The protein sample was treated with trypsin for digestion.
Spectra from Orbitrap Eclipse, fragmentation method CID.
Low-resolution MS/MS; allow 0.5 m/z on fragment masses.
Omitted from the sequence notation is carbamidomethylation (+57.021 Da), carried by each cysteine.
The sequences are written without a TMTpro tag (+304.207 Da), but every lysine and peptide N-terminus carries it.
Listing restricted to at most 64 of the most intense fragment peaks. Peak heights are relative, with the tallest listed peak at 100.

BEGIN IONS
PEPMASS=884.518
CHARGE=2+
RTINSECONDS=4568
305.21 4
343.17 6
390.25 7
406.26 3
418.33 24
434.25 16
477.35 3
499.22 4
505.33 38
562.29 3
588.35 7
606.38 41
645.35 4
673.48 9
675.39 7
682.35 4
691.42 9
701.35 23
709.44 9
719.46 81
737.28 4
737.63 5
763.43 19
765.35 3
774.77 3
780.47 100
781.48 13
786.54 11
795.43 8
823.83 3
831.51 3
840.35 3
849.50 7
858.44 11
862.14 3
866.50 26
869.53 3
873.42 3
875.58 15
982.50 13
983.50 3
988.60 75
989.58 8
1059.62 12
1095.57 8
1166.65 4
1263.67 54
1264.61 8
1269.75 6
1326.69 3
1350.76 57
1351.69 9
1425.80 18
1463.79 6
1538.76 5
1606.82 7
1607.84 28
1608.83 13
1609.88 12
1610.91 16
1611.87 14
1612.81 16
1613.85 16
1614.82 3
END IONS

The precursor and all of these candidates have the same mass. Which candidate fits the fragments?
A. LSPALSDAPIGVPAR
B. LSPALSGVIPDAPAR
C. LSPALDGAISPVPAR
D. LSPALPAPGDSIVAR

A fits best. Counting the matched b and y ions gives 21 for A, 13 for B, 14 for C and 10 for D.

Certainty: 99%
Peak identities: 780.47 -> y8; 988.60 -> b7; 1350.76 -> y14; 1263.67 -> y13; 505.33 -> b2; 418.33 -> b1; 763.43 -> y8-NH3; 1425.80 -> b12; 875.58 -> precursor-H2O(2+); 982.50 -> y10; 781.48 -> y8 isotope; 1059.62 -> b8; 786.54 -> b5; 1351.69 -> y14 isotope; 709.44 -> y7; 691.42 -> y7-H2O; 673.48 -> b4; 989.58 -> b7 isotope; 1264.61 -> y13 isotope; 1095.57 -> y11; 390.25 -> a1; 343.17 -> y3; 1269.75 -> b10; 1166.65 -> y12; 499.22 -> y5; 645.35 -> a4; 873.42 -> b6; 983.50 -> y10 isotope; 477.35 -> a2; 1326.69 -> b11